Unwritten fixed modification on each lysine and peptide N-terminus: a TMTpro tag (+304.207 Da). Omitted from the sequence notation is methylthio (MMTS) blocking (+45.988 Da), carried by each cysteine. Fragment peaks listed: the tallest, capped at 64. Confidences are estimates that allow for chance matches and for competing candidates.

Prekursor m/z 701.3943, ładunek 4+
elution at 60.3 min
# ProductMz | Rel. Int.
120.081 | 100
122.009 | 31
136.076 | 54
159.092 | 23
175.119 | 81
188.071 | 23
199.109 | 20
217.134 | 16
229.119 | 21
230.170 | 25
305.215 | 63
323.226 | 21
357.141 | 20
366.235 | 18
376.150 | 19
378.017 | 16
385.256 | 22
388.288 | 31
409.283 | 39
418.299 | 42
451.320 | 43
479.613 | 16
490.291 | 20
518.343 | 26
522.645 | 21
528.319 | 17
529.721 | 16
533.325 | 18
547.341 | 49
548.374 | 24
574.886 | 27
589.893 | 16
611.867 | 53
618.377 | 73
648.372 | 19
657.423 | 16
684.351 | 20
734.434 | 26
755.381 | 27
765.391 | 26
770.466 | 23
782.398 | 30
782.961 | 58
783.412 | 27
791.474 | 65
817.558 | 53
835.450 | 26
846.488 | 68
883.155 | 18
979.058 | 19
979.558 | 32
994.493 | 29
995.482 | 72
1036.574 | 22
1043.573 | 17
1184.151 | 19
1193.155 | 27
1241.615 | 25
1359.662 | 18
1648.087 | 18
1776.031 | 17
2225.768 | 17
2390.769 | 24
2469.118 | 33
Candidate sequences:
1) LEALDCILPPTRPTDKPLR (confident)
Elemental formula: C112[13C]14H214N28[15N]4O34S2; Calculated mass: 2801.5793 Da; Mass error: -11.1 ppm; Share of listed intensity explained: 42%; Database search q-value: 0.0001; Cleavage: one end was not made by the enzyme; Order taken from the database: P9-D15, P17-L18
Assignments: {"y_1": 175.119, "b_3": 618.377, "b_6": 995.482, "b_5": 846.488, "y_11++": 791.474, "whole tag": 305.215, "y_11-NH3++": 782.961, "y_4": 817.558, "b_2": 547.341, "b_1": 418.299, "y_4++": 409.283, "y_14++ isotope": 979.558, "y_18++": 1193.155, "y_10-NH3++": 734.434, "y_15++": 1036.574, "y_3": 385.256, "y_14++": 979.058, "y_18-H2O++": 1184.151}

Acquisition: Derived from Homo sapiens. The sample: strain: LNCaP; material: nuclear lysate. The digest was prepared with trypsin. Mass spectrometer: Orbitrap Exploris 480. Fragmentation method: HCD.